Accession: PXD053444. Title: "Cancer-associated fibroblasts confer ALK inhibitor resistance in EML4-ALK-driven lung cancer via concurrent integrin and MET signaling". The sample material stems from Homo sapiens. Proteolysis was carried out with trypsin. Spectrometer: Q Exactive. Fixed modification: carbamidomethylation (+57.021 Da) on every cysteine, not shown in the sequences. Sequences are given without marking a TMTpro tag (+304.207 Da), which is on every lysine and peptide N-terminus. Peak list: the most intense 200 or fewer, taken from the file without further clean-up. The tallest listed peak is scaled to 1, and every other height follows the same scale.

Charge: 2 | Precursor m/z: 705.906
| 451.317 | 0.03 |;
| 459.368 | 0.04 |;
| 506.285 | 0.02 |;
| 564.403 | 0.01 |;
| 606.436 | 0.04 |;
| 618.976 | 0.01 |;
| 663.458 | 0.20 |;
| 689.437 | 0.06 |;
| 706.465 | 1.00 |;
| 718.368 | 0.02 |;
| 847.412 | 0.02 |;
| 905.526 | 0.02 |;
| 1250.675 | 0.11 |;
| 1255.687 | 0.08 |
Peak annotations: 451.317 is y1 +K, 564.403 is y2 +L, 905.526 is y5 +PDE, 506.285 is b2 +SN, 718.368 is b4 +PD, 847.412 is b5 +E
Possible identities: {"SNPDELK": "high"}
Calculated monoisotopic mass: 1409.8011 Da | Explained intensity: 7% | Backbone bonds with an ion: 4 of 6 | Protein match: BRCA1-associated protein (BRAP, Q7Z569) | Position in protein: 79-85 | Residues whose order the peaks leave open: S1-N2, P3-D4